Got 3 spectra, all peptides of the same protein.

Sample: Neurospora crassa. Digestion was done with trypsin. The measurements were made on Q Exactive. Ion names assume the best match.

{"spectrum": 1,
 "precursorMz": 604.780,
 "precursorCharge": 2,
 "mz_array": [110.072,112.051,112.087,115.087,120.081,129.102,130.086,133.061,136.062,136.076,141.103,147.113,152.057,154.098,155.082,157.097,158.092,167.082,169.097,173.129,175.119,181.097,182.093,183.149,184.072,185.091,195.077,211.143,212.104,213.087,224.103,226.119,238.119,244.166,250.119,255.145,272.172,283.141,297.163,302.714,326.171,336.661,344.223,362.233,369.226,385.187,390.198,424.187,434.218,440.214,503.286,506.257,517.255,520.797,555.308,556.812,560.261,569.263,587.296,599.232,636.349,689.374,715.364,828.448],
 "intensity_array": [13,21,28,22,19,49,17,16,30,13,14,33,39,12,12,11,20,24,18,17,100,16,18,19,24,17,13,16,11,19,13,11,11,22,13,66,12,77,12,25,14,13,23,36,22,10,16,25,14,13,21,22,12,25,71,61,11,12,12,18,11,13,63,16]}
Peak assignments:
147.113 y1+
390.198 y3+
503.286 y4+
715.364 y6+
828.448 y7+
129.102 y1-H2O+
130.086 y1-NH3+
184.072 b2-H3PO4+
283.141 b3-H3PO4+
Peptide: NS(+79.97)VIPDLNEK 99%

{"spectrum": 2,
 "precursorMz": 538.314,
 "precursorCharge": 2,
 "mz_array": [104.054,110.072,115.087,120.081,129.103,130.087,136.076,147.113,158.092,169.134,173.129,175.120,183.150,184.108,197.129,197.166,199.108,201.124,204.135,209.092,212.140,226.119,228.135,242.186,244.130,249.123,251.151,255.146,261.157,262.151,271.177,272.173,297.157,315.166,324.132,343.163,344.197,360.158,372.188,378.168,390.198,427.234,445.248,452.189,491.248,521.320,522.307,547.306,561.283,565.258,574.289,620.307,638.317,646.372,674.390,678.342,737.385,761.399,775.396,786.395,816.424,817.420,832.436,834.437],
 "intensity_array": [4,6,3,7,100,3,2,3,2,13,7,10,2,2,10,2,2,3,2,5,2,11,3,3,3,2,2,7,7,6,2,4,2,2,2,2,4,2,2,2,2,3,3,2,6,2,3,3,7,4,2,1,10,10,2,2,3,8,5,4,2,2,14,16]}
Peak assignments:
147.113 y1+
261.157 y2+
390.198 y3+
491.248 y4+
638.317 y5+
737.385 y6+
834.437 y7+
242.186 b2+
129.103 y1-H2O+
130.087 y1-NH3+
244.130 y2-NH3+
372.188 y3-H2O+
620.307 y5-H2O+
816.424 y7-H2O+
817.420 y7-NH3+
120.081 imm. F
Peptide: IKPVFTENK 90%

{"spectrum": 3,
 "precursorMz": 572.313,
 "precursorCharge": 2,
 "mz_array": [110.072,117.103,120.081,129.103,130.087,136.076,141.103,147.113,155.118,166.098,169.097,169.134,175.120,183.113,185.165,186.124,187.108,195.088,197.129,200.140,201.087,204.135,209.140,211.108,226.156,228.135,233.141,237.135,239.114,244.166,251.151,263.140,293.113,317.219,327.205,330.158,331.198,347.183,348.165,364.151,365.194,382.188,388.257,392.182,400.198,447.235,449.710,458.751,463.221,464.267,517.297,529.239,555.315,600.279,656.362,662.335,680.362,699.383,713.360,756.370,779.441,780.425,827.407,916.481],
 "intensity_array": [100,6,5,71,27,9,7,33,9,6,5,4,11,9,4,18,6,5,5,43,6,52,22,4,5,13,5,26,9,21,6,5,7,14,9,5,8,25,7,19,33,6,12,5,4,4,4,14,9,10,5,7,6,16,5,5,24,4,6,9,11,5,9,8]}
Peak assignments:
147.113 y1+
204.135 y2+
317.219 y3+
388.257 y4+
517.297 y5+
680.362 y6+
458.751 y8++
228.135 b2+
365.194 b3+
464.267 b4+
756.370 b6+
827.407 b7+
129.103 y1-H2O+
130.087 y1-NH3+
186.124 y2-H2O+
187.108 y2-NH3+
211.108 b2-NH3+
347.183 b3-H2O+
348.165 b3-NH3+
447.235 b4-NH3+
200.140 a2+
201.087 internal-EA
209.140 internal-HV-CO
237.135 internal-HV
251.151 internal-IH
263.140 internal-VY
293.113 internal-YE
364.151 internal-YEA
392.182 internal-VYE
400.198 internal-HVY
463.221 internal-VYEA
529.239 internal-HVYE
110.072 imm. H
136.076 imm. Y
Peptide: NIHVYEAIGK 99%

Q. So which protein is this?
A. Acetyl-CoA carboxylase (NCU08535, Q7SBL5).